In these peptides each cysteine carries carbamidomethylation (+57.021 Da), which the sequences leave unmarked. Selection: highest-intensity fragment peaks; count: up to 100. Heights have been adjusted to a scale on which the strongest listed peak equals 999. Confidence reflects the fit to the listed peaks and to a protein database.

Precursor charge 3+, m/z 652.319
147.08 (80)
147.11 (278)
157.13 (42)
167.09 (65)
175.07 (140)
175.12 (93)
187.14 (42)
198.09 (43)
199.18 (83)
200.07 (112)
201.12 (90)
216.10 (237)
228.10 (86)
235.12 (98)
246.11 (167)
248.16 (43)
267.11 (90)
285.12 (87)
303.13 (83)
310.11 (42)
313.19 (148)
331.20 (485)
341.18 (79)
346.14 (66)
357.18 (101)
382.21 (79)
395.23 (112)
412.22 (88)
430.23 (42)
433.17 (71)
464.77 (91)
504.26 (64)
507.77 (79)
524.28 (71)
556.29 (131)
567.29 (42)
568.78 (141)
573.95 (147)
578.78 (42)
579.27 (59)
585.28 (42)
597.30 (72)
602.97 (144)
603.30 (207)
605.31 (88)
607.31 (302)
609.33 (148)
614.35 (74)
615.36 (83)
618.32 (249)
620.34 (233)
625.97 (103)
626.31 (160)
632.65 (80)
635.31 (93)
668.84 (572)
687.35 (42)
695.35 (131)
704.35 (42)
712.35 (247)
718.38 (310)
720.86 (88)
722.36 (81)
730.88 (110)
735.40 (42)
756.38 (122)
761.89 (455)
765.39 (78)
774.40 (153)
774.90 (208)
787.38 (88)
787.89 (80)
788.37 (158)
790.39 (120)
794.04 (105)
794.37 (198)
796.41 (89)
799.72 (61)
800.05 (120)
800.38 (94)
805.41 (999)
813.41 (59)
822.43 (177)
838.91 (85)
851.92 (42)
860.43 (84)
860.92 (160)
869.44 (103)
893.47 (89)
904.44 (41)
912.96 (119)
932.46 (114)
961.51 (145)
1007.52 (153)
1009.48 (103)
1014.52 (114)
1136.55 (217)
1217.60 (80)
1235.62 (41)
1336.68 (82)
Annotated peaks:
y_15++: 805.41
y_12++: 668.84
y_14++: 761.89
y_13++: 718.38
y_5+: 607.31
y_1+: 147.11
y_11++: 618.32
int(SQ): 216.10
y_10+: 1136.55
y_7+: 822.43
y_16-NH3++: 860.92
y_9+: 1007.52
int(SKP): 313.19
y_10++: 568.78
int(SS): 175.07
y_17++: 912.96
b_2-H2O+: 200.07
y_3+: 395.23
y_16++: 869.44
int(VT): 201.12
y_15-H2O++: 796.41
y_8+: 893.47
int(SQS-H2O): 285.12
y_16-H2O++: 860.43
int(SQS): 303.13
y_12+: 1336.68
int(SS-CO): 147.08
y_11-H2O+: 1217.60
int(KPD): 341.18
b_4+: 433.17
b_3+: 346.14
y_9++: 504.26
y_2+: 248.16
int(SQ-H2O): 198.09
y_6+: 735.40
y_11+: 1235.62
y_17-NH3++: 904.44
What it could be: {"[+43.0058]-SSQSSVTVENASKPDFTK": "99%"}
Modifications: carbamylation on the N-terminus
Intensity explained: 48%
Bond coverage: 16 of 17
From protein: Zinc finger protein 280C (ZNF280C, Q8ND82)
Protein's organism: Homo sapiens
Observed mass: 1953.935 Da
Order taken from the database: P14-D15

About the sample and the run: Species: Homo sapiens. Conditions of this sample: strain: U2OS; treatment: hydroxyurea; time: 24 h; extract: His10-SUMO-2 conjugate purification (denaturing). The digesting enzyme was trypsin. How were the ions fragmented? By HCD.